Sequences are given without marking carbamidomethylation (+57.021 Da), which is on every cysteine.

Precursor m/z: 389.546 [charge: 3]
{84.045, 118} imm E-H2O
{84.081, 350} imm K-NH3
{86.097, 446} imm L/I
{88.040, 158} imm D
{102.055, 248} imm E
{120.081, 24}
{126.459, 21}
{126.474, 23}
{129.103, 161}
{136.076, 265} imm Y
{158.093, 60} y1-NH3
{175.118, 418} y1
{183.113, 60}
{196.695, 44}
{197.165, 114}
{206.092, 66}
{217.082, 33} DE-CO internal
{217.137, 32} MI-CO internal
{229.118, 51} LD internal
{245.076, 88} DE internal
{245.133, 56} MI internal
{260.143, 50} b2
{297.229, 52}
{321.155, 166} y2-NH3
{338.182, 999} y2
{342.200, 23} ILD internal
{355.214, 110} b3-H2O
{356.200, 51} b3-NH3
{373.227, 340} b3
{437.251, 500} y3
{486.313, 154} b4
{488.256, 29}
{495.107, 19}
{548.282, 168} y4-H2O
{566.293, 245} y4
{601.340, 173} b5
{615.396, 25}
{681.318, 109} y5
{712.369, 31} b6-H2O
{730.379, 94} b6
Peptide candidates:
  KMILDEVYR | very strong, 99%
Mods: none
Share of listed intensity explained: 90%
Backbone bonds with an ion: 7 of 8
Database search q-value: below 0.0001
Protein match: Mitogen-activated protein kinase (mak1, A0A8S8ZXR9)
Protein's organism: Sordaria macrospora
Measured neutral mass: 1165.616 Da
Order not fixed by the main ion series: K1-M2

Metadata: The sample was sourced from Sordaria macrospora. Experimental condition: strain: R19027 (wild type); genotype: wild type; genome: PRJNA391581; material: mycelium; time: 7 days; medium: BMM liquid medium; method: trypsin digestion, pH 8. enzyme=trypsin.